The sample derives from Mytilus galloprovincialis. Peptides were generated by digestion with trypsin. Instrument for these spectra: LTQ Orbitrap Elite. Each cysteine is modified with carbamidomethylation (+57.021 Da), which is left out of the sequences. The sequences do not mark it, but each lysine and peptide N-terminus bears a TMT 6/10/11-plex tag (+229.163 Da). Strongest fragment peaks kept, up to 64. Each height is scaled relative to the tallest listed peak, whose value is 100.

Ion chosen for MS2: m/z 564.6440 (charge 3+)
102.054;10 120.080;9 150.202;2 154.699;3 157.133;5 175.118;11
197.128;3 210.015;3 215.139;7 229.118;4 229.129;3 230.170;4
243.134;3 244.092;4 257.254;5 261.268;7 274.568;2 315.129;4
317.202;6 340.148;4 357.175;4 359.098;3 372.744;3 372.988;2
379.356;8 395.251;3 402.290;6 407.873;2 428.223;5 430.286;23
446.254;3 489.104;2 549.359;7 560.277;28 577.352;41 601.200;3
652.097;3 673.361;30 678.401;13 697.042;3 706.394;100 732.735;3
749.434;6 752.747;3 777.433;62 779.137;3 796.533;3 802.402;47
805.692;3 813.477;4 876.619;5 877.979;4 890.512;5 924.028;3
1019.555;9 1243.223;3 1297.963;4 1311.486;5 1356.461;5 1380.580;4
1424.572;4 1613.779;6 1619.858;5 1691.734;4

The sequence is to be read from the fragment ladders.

Converting the precursor at m/z 564.6440 (3+) to neutral mass gives 1690.910 Da.

The y series is read from the C-terminus and starts from water plus a proton (19.018):
y1 175.118: +156.100 = R
y 560.277: +385.159 = a gap, not read here
y 673.361: +113.084 = L/I
y 802.402: +129.041 = E
MH+ minus the last y ion: 889.52 = a gap, not read here

Stepping through the b ions from the N-terminus, beginning from a proton (1.007):
b1 317.202: +316.195 = S with the terminal +229.16
b2 430.286: +113.084 = L/I
b3 577.352: +147.066 = F
b4 706.394: +129.042 = E
b5 777.433: +71.039 = A
b6 890.512: +113.079 = L/I
b7 1019.555: +129.043 = E

Sequence with mass gaps: SLFEALEL[gap 385.159]R. I and L are not distinguished.

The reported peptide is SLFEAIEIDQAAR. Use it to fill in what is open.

The gap of 385.159 is DQAA, calculated 385.160.
The whole peptide comes to 1690.909 Da, against 1690.910 measured.

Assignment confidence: 0.99
Ion assignments: 102.054 -> imm. E | 120.080 -> imm. F | 175.118 -> y1 | 215.139 -> int(IE-CO) | 229.118 -> int(ID) | 229.129 -> y2-NH3 | 230.170 -> intact tag | 243.134 -> int(IE) | 244.092 -> int(DQ) | 315.129 -> int(DQA) | 317.202 -> b1 | 357.175 -> int(IDQ) | 402.290 -> a2 | 428.223 -> y4-NH3 | 430.286 -> b2 | 549.359 -> a3 | 560.277 -> y5 | 577.352 -> b3 | 673.361 -> y6 | 678.401 -> a4 | 706.394 -> b4 | 749.434 -> a5 | 777.433 -> b5 | 802.402 -> y7 | 890.512 -> b6 | 1019.555 -> b7